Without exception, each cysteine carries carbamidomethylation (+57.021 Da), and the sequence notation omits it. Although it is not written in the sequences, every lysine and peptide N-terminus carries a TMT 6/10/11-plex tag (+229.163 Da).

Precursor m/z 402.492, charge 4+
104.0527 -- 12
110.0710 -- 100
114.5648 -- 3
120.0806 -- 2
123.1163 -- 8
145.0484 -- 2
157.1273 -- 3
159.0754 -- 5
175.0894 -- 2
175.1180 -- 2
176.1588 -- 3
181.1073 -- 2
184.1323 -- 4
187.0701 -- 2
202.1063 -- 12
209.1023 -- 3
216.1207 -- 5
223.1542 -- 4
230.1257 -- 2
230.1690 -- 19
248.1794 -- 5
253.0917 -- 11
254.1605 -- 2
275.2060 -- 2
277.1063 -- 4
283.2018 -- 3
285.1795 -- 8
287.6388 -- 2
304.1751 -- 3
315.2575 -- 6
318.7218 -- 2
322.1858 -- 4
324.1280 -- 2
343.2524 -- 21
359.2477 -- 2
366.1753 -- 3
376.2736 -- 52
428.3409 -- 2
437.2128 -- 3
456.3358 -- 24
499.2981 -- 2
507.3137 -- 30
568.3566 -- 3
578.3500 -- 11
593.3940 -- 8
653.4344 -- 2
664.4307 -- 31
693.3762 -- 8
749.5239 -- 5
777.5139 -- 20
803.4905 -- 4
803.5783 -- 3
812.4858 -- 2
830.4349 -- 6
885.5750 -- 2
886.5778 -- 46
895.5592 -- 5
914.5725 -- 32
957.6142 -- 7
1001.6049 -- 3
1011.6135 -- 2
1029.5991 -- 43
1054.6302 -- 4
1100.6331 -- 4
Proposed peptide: IIHALHDAMK - 99%
Mods: only the fixed ones | Chemical formula: C67[13C]8H125N17[15N]2O17S | Theoretical neutral mass: 1605.9431 Da | Share of listed intensity explained: 82% | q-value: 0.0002 | Protein match: Gamma-glutamyltransferase (NEMVEDRAFT_v1g189103, A7SF26) | Location: 183-192 | Precursor neutral mass: 1605.939 Da
Matched peaks:
376.2736 y1
507.3137 y2
254.1605 y2^2+
578.3500 y3
693.3762 y4
830.4349 y5
343.2524 b1
456.3358 b2
593.3940 b3
664.4307 b4
777.5139 b5
914.5725 b6
1029.5991 b7
1100.6331 b8
359.2477 y1-NH3
315.2575 a1
428.3409 a2
749.5239 a5
886.5778 a6
1001.6049 a7
159.0754 internal-DA-CO
181.1073 internal-HA-CO
187.0701 internal-DA
209.1023 internal-HA
253.0917 internal-HD
322.1858 internal-IHA
324.1280 internal-HDA
366.1753 internal-LHD
437.2128 internal-ALHD
104.0527 Imm-M
110.0710 Imm-H
230.1690 whole tag

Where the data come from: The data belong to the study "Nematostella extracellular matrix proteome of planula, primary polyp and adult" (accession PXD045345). organism=Nematostella vectensis. Sample conditions: material: decellularized mesoglea (extracellular matrix). Digestion enzyme: trypsin. Spectra were acquired on Q Exactive.